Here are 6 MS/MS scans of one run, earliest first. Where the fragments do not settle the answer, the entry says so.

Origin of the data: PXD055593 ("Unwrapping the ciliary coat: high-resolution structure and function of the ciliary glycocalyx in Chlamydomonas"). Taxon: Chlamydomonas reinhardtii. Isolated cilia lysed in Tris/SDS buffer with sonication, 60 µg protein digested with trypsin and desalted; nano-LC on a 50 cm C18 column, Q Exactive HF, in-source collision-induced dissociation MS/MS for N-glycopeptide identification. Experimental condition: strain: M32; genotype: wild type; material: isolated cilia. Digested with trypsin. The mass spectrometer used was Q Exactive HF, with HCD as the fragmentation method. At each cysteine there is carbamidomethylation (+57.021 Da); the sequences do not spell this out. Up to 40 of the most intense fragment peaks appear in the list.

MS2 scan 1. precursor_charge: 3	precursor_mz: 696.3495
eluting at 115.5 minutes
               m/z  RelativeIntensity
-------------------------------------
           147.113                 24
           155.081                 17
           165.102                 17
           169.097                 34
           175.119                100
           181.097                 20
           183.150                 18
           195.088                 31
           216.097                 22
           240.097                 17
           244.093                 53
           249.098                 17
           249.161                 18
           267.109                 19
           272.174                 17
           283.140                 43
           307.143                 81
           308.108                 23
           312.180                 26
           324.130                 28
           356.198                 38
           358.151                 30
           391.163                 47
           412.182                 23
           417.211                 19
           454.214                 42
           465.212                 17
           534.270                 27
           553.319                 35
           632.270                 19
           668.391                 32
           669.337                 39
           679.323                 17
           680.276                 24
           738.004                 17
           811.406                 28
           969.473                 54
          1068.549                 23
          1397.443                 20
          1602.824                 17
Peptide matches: {"MPGQESIYLVGTEEGAIHR": "90%"}
Formula: C90H143N25O30S
Calculated monoisotopic mass: 2086.0153 Da
Error: +5.4 ppm
Intensity explained: 28%
Bond coverage: 6 of 18
Order not fixed by the main ion series: M1-L9, G11-T12, G15-I17
Ion assignments: y1 175.119 | internal-PGQ 283.140 | y2 312.180 | internal-PGQE 412.182 | y5 553.319 | y7 811.406 | y9 969.473 | y10 1068.549

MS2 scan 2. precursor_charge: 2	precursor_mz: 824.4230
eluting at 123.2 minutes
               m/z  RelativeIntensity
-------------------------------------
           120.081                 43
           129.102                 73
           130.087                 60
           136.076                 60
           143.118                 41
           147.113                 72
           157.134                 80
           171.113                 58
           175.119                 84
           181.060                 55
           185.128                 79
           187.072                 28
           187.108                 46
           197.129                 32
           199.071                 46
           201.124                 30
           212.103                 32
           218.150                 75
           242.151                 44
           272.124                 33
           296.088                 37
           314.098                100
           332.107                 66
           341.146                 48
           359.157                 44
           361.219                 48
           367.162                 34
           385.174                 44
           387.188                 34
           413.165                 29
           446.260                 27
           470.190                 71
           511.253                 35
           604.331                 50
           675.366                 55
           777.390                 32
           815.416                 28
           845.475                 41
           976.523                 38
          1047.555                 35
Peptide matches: {"ESDVGLAMGIAGTEVAK": "99%"}
Formula: C69H118N18O26S
Calculated monoisotopic mass: 1646.8185 Da
Error: +7.8 ppm
Intensity explained: 67%
Bond coverage: 9 of 16
Order not fixed by the main ion series: E1-D3, V4-L6, G9-I10, G12-T13, E14-V15
Ion assignments: y1-H2O 129.102 | y1-NH3 130.087 | internal-GL-CO 143.118 | y1 147.113 | internal-LA-CO 157.134 | internal-GL 171.113 | internal-LA 185.128 | b2-H2O 199.071 | y2-NH3 201.124 | y2 218.150 | internal-GLA 242.151 | internal-DVG 272.124 | b3-H2O 314.098 | b3 332.107 | internal-SDVG 359.157 | internal-GTEV 387.188 | b4-H2O 413.165 | y4 446.260 | b5-H2O 470.190 | y6 604.331 | y7 675.366 | prec-H2O++ 815.416 | y9 845.475 | y10 976.523 | y11 1047.555

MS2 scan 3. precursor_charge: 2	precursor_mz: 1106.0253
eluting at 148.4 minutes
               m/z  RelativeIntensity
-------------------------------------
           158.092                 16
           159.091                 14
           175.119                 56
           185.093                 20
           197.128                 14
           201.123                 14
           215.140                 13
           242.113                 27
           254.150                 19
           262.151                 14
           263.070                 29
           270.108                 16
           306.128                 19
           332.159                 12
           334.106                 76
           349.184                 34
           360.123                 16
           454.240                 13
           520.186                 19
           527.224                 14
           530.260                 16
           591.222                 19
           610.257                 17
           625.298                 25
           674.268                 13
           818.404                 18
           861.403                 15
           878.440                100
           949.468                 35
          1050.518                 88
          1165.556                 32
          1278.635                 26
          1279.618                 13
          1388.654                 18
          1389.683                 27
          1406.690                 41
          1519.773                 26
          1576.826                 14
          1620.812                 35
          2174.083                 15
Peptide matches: {"ADM(+15.99)WATIQLDTAPGVFESSR": "99%"}
Formula: C96H147N25O33S
Calculated monoisotopic mass: 2210.0314 Da
Error: +2.1 ppm
Intensity explained: 78%
Bond coverage: 14 of 19
Order not fixed by the main ion series: A1-M3, P13-V15, F16-E17
Ion assignments: y1-NH3 158.092 | immonium W 159.091 | y1 175.119 | internal-TI-H2O 197.128 | internal-TI 215.140 | internal-PGV 254.150 | y2 262.151 | internal-DM(+15.99) 263.070 | b3-CH4SO 270.108 | y3-NH3 332.159 | b3 334.106 | y3 349.184 | b4 520.186 | b5-CH4SO 527.224 | internal-PGVFE 530.260 | b5 591.222 | y5 625.298 | b6-H2O 674.268 | y8-NH3 861.403 | y8 878.440 | y9 949.468 | y10 1050.518 | y11 1165.556 | y12 1278.635 | y13 1406.690 | y14 1519.773 | y15 1620.812

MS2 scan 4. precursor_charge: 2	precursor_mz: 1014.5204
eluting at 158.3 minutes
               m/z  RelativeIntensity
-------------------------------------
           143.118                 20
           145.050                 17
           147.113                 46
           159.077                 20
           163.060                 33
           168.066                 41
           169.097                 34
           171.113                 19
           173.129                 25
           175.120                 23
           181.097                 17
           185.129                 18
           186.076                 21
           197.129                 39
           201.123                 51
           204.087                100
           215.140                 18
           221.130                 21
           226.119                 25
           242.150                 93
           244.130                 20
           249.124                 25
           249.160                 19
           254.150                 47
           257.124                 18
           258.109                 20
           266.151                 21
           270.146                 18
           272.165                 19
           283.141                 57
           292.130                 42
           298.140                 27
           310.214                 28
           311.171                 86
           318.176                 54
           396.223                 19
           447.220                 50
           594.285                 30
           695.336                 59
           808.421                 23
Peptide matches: {"AGLASLYQESSLLTFEGNK": "90%"}
Formula: C90H142N22O31
Calculated monoisotopic mass: 2027.0211 Da
Error: +2.5 ppm
Intensity explained: 27%
Bond coverage: 7 of 18
Order not fixed by the main ion series: A1-L3, A4-L12, G17-N18
Ion assignments: y1 147.113 | b3 242.150 | y2-NH3 244.130 | y3 318.176 | y4 447.220 | y5 594.285 | y6 695.336 | y7 808.421

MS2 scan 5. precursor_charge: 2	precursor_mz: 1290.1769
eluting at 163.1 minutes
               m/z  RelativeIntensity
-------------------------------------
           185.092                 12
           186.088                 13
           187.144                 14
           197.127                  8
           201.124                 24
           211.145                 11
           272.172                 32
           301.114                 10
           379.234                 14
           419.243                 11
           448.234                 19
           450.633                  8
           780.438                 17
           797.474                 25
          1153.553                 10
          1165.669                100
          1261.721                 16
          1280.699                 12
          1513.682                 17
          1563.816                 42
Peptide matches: {"MTTDGQVLVAPADDPSLAPPLAPFR": "60%", "anything else": "40%"}
Ion assignments: internal-PS 185.092 | internal-GQ 186.088 | internal-SL 201.124 | internal-PL 211.145 | internal-DGQ 301.114 | internal-LAPP 379.234 | y3 419.243 | y7-NH3 780.438 | y7 797.474 | y11 1165.669 | y12 1280.699 | y15 1563.816

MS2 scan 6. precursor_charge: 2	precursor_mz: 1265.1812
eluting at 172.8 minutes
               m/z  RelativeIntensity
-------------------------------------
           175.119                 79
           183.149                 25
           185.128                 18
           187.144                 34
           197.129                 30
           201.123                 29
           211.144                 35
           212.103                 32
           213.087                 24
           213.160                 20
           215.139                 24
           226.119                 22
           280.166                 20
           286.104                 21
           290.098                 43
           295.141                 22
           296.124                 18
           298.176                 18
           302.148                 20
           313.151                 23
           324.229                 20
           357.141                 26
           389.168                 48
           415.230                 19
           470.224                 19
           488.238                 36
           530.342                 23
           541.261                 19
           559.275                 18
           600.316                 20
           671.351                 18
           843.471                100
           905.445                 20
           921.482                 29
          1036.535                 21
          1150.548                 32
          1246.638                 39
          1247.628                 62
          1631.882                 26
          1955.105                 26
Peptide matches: {"DSTALSPLIFVLSAGVDPTDNLRK": "60%", "anything else": "40%"}
Ion assignments: internal-LSP-H2O 280.166 | b3-H2O 286.104 | internal-LSP 298.176 | internal-PLI 324.229 | b4-H2O 357.141 | b5-H2O 470.224 | b5 488.238 | y4 530.342 | internal-PTDNL 541.261 | y7 843.471 | y15 1631.882 | y18 1955.105